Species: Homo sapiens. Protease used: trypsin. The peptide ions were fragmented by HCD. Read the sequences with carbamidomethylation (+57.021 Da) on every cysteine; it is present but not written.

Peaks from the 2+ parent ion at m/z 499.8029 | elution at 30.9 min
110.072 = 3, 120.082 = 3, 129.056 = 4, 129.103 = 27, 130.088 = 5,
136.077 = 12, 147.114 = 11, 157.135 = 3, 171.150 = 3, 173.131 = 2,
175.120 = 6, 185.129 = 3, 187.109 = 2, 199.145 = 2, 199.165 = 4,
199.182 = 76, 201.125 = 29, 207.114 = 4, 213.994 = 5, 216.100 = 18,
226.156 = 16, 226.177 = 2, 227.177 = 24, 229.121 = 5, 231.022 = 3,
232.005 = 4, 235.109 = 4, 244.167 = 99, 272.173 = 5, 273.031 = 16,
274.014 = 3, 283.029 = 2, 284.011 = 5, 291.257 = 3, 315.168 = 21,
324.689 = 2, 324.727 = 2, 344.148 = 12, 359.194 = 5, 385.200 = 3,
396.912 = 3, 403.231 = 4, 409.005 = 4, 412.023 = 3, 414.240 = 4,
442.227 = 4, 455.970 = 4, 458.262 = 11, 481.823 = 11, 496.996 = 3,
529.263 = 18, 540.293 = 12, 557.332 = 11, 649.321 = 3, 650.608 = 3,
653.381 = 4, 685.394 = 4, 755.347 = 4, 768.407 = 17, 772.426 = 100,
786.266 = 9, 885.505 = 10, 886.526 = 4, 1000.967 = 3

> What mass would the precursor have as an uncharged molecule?
997.591 Da, where the mass equals 2 times (m/z − 1.00728).

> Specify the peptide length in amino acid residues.
Its length is 9 residues.

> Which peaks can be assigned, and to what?
147.114	y1
244.167	y2
359.194	y3
458.262	y4
557.332	y5
685.394	y6
772.426	y7
885.505	y8
227.177	b2
129.103	y1-18
130.088	y1-17
226.156	y2-18
199.182	a2
171.150	int. VV-28
173.131	int. IS-28
199.145	int. VV
201.125	int. IS
216.100	int. SQ
315.168	int. SQV
414.240	int. SQVV

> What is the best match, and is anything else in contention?
IISQVVDPK - probable